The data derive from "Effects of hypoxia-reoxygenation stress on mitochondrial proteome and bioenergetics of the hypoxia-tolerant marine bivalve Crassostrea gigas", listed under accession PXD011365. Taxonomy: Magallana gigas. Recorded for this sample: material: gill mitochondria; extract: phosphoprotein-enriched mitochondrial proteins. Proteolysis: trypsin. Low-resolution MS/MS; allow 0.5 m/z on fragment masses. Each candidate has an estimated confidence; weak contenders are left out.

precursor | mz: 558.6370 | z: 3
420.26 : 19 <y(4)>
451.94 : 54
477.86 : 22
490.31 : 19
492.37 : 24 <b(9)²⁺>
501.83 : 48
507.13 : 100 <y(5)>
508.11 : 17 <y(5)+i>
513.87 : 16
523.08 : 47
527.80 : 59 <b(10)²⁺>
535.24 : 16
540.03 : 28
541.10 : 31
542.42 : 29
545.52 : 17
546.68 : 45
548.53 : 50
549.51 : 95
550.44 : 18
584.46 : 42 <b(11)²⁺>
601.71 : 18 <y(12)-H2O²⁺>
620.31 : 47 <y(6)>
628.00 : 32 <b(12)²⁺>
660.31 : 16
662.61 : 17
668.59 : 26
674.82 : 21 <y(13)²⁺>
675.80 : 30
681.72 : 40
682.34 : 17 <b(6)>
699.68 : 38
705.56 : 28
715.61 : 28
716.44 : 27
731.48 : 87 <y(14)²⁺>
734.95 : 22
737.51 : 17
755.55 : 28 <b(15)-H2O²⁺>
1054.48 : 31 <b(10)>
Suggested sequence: VILKDIEDGAISSEGK
Confidence in the match: fairly confident, 90%
Modifications: none
Molecular formula: C72H124N18O27
Precursor mass error: +0.5 ppm
Share of listed intensity explained: 40%
Measured neutral mass: 1672.889 Da
Stretches of unproven order: V1-I2, K4-I6, E7-G9, S13-K16